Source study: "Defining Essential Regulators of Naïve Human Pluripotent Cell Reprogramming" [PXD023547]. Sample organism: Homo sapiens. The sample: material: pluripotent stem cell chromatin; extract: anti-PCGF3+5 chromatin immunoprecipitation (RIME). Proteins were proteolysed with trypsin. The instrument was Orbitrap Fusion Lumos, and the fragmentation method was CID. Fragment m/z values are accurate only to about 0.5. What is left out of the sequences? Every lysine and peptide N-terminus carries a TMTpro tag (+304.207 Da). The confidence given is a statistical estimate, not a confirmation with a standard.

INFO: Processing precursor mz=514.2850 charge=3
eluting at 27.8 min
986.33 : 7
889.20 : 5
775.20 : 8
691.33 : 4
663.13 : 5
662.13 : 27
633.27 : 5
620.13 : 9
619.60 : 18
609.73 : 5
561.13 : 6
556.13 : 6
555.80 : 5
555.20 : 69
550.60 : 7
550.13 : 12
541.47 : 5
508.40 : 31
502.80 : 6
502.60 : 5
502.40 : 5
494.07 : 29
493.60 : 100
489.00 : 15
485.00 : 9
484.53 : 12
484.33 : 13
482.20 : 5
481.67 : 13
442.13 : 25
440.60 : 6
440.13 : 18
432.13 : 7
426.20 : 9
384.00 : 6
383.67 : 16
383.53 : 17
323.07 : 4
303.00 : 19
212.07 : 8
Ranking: {"HLPNLTEEQR": "99%"}
Mods: only the fixed ones
Monoisotopic mass: 1539.8330 Da
Mass error: +0.1 ppm
Backbone bonds with an ion: 8 of 9
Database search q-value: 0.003
From protein: Immunoglobulin G-binding protein A (spa, P38507)
Protein positions: 287-296
Species: Staphylococcus aureus
Neutral mass: 1539.833 Da
Residues whose order the peaks leave open: Q9-R10
Fragment assignments:
986.33 : 7 y8
889.20 : 5 y7
775.20 : 8 y6
691.33 : 4 ?
663.13 : 5 y5 M+1
662.13 : 27 y5
633.27 : 5 ?
620.13 : 9 ?
619.60 : 18 b8²⁺
609.73 : 5 ?
561.13 : 6 y4
556.13 : 6 ?
555.80 : 5 ?
555.20 : 69 b2 or b7²⁺
550.60 : 7 ?
550.13 : 12 y9²⁺
541.47 : 5 ?
508.40 : 31 parent-H2O³⁺
502.80 : 6 ?
502.60 : 5 ?
502.40 : 5 ?
494.07 : 29 ?
493.60 : 100 y8²⁺
489.00 : 15 ?
485.00 : 9 ?
484.53 : 12 ?
484.33 : 13 ?
482.20 : 5 ?
481.67 : 13 b6-H2O²⁺
442.13 : 25 b1
440.60 : 6 ?
440.13 : 18 b5²⁺
432.13 : 7 y3
426.20 : 9 ?
384.00 : 6 ?
383.67 : 16 ?
383.53 : 17 b4²⁺
323.07 : 4 ?
303.00 : 19 y2
212.07 : 8 ?